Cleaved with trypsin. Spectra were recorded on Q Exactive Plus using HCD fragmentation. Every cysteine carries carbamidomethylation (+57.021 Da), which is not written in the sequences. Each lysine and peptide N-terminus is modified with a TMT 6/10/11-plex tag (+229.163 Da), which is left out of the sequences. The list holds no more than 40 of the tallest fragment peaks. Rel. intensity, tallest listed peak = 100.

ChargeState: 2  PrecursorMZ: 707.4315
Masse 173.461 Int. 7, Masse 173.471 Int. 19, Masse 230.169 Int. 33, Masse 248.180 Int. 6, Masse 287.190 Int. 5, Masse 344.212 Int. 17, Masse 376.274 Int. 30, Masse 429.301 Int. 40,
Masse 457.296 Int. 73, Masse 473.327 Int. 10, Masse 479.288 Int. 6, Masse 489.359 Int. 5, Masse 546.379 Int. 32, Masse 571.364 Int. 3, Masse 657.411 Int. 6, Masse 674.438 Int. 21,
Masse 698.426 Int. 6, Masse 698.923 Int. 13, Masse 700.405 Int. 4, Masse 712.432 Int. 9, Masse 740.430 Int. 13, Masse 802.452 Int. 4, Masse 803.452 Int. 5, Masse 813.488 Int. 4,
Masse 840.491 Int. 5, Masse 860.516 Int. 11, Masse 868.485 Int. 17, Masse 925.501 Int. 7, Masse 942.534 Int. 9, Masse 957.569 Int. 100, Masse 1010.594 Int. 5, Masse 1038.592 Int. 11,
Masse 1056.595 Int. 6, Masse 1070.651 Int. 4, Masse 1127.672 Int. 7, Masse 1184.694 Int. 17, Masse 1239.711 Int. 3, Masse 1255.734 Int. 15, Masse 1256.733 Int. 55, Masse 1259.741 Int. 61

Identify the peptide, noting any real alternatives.
GGLPWQGLK, confident, 99%

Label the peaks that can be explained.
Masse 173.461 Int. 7 ?, Masse 173.471 Int. 19 ?, Masse 230.169 Int. 33 intact tag, Masse 248.180 Int. 6 ?, Masse 287.190 Int. 5 b1, Masse 344.212 Int. 17 b2, Masse 376.274 Int. 30 y1, Masse 429.301 Int. 40 a3,
Masse 457.296 Int. 73 b3, Masse 473.327 Int. 10 ?, Masse 479.288 Int. 6 y6^2+, Masse 489.359 Int. 5 y2, Masse 546.379 Int. 32 y3, Masse 571.364 Int. 3 ?, Masse 657.411 Int. 6 y4-NH3, Masse 674.438 Int. 21 y4,
Masse 698.426 Int. 6 prec-H2O^2+, Masse 698.923 Int. 13 prec-NH3^2+, Masse 700.405 Int. 4 ?, Masse 712.432 Int. 9 a5, Masse 740.430 Int. 13 b5, Masse 802.452 Int. 4 ?, Masse 803.452 Int. 5 ?, Masse 813.488 Int. 4 ?,
Masse 840.491 Int. 5 a6, Masse 860.516 Int. 11 y5, Masse 868.485 Int. 17 b6, Masse 925.501 Int. 7 b7, Masse 942.534 Int. 9 ?, Masse 957.569 Int. 100 y6, Masse 1010.594 Int. 5 a8, Masse 1038.592 Int. 11 b8,
Masse 1056.595 Int. 6 ?, Masse 1070.651 Int. 4 y7, Masse 1127.672 Int. 7 y8, Masse 1184.694 Int. 17 ?, Masse 1239.711 Int. 3 ?, Masse 1255.734 Int. 15 ?, Masse 1256.733 Int. 55 ?, Masse 1259.741 Int. 61 ?
Probably mixed in: DLLELEPK (2+), giving 473.33 = y2 | 571.36 = b3 | 700.41 = b4 | 813.49 = b5 | 942.53 = b6